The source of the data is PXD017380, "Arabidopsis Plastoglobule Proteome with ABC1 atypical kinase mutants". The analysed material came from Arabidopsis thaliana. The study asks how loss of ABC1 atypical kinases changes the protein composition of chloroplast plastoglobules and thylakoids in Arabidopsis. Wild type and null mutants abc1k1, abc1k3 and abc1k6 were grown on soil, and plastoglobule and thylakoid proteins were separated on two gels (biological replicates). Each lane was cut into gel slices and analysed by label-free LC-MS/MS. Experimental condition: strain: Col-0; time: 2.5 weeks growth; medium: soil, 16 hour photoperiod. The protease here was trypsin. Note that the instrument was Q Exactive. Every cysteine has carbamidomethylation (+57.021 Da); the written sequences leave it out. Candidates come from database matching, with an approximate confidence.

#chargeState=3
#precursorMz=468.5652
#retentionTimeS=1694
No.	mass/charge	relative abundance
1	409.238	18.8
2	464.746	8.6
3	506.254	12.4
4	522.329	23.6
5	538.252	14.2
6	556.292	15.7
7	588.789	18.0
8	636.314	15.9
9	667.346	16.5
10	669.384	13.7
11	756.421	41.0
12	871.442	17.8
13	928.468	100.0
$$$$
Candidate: NITM(+15.99)GDSFIRPH, very strong
Theoretical neutral mass: 1402.6663 Da | Matched intensity: 82% | Observed mass: 1402.674 Da | Residues whose order the peaks leave open: N1-I2, F8-I9, R10-H12
Assignments: 928.47 (y8), 756.42 (y6), 409.24 (y3), 588.79 (y10(2+)), 871.44 (y7), 636.31 (y11-18(2+)), 538.25 (y9(2+)), 669.38 (y5), 506.25 (y9-64(2+)), 464.75 (y8(2+))